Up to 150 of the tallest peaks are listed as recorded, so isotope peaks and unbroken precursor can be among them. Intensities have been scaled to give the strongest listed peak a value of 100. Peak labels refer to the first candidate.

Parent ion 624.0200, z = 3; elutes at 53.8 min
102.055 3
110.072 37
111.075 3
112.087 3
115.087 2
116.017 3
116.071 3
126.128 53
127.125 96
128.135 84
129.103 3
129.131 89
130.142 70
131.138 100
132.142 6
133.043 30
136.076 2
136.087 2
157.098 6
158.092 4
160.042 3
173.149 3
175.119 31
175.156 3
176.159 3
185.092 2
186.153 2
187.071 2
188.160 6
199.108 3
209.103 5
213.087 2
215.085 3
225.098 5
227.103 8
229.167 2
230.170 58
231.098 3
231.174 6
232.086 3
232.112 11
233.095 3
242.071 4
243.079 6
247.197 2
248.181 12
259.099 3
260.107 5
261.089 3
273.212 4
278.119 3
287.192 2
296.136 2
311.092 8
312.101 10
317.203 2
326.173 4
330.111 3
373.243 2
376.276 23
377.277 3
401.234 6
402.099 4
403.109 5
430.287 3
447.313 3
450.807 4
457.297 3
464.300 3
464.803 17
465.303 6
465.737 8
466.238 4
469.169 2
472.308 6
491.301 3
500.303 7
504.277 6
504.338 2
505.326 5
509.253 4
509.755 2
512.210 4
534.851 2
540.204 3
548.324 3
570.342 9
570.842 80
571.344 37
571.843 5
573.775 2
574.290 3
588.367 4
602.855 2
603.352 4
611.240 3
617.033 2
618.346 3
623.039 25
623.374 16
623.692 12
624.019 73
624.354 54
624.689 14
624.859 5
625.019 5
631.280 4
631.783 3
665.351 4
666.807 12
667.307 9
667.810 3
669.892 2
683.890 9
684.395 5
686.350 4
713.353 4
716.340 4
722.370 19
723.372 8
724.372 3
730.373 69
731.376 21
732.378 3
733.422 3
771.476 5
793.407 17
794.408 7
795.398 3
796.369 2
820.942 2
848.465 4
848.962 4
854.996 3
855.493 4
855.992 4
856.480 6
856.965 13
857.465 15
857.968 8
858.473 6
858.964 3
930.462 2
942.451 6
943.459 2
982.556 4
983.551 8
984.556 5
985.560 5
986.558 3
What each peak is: 175.119 = y1; 504.277 = y4; 730.373 = y6; 942.451 = y8; 287.192 = b1; 401.234 = b2; 500.303 = b3; 464.803 = b5++; 570.842 = b7++; 683.890 = b9++; 733.422 = b10++; 848.465 = b12++; 158.092 = y1-NH3; 713.353 = y6-NH3; 373.243 = a2; 472.308 = a3; 618.346 = parent-NH3+++; 624.019 = parent+++; 326.173 = internal PEV; 570.342 = internal K(tmt)PD; 102.055 = Imm-E; 112.087 = Imm-R-NH3; 230.170 = cleaved tag; 126.128 = reporter; 127.125 = reporter; 128.135 = reporter; 129.131 = reporter; 130.142 = reporter; 131.138 = reporter; 132.142 = reporter M+1; 231.174 = cleaved tag M+1; 465.303 = b5++ M+1; 571.344 = b7++ M+1; 571.843 = b7++ M+2; 624.354 = parent+++ M+1; 624.689 = parent+++ M+2; 625.019 = parent+++ M+3; 684.395 = b9++ M+1; 731.376 = y6 M+1; 732.378 = y6 M+2; 848.962 = b12++ M+1; 943.459 = y8 M+1
Leading candidate: (tmt)-GNVAK(tmt)PDPEVTER, 99%
Modifications: a TMT 6/10/11-plex tag on the N-terminus and a TMT 6/10/11-plex tag on K5 | Formula: C75[13C]8H138N20[15N]2O26 | Calculated mass: 1869.0362 Da | Precursor error: +1.1 ppm | Share of listed intensity explained: 64% | Bonds covered: 8 of 12 | Measured neutral mass: 1869.038 Da | Order not shown by the fragments: A4-K5, P6-D7, P8-E9, T11-E12

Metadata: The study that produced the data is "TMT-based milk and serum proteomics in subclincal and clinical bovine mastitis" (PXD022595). The biological source of the sample is Bos taurus. Sample details: material: serum. Proteins were subjected to digestion with trypsin. Run on Q Exactive.